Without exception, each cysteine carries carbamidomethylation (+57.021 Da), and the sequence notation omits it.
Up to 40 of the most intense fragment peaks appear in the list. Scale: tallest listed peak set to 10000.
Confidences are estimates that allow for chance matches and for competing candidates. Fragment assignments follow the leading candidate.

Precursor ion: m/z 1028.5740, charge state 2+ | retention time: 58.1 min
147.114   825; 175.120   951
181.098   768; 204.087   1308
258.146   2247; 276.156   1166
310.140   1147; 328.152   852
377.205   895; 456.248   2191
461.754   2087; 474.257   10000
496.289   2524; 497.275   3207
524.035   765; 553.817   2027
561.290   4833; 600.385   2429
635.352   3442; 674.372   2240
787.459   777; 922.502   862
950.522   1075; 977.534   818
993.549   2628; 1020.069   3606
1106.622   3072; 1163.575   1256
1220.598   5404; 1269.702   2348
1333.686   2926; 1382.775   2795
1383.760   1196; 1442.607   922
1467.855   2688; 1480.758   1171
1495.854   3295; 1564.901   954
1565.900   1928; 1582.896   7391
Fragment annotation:
- y1 +K, 147.114
- y2 +E, 276.156
- y3 +T, 377.205
- y4 +P, 474.257
- y5 +S, 561.290
- y6 +L, 674.372
- y7 +L, 787.459
- y8 +Y, 950.522
- b4, 496.289
- b8, 922.502
- b9 +A, 993.549
- b9(2+), 497.275
- b10 +I, 1106.622
- b10(2+), 553.817
- b11 +Y, 1269.702
- b11(2+), 635.352
- b12 +L, 1382.775
- b13 +L, 1495.854
- b14 +S, 1582.896
- y2-18, 258.146
- y4-18, 456.248
- a13, 1467.855
- parent-17(2+), 1020.069
- int PTE-18, 310.140
- int PTE, 328.152
Top candidate: REPIPSLEAIYLLSPTEK, probability 0.99
Monoisotopic mass: 2055.1252 Da
Precursor mass error: +4.0 ppm
Intensity explained: 73%
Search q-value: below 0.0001
From protein: Syntaxin-binding protein 2 (Stxbp2, Q64324)
Residues: 65-82
Measured neutral mass: 2055.133 Da

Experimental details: Source species: Mus musculus. Conditions of this sample: strain: GAN-KP gastric cancer cells; material: extracellular vesicles from conditioned medium. Protease: trypsin. What were the spectra measured on? Q Exactive.